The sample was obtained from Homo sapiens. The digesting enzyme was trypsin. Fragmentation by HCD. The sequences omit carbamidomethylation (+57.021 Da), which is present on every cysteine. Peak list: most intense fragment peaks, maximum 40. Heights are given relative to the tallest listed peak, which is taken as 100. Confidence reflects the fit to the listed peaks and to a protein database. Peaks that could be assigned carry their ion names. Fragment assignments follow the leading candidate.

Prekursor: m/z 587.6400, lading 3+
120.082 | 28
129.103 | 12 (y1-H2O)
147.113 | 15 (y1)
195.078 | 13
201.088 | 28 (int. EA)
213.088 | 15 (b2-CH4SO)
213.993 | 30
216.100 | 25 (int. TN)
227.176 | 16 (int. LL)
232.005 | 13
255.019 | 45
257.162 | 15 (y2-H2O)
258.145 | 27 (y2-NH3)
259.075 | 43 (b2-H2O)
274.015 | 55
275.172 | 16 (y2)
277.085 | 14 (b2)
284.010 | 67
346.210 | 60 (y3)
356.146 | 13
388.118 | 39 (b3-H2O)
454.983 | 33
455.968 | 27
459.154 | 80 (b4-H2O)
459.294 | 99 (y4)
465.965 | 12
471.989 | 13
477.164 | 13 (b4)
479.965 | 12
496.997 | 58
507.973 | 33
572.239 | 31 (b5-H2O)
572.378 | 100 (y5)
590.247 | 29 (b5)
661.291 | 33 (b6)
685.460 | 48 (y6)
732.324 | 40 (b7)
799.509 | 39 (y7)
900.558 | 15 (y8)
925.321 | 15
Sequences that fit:
1) EM[+15.9949]EALAAETNLLLAQK (very likely, 90%)
Precursor error: -2.5 ppm; Matched intensity: 65%; Bond coverage: 13 of 15; Protein's organism: Homo sapiens; Observed mass: 1759.898 Da; Order not fixed by the main ion series: E1-M2, E3-A4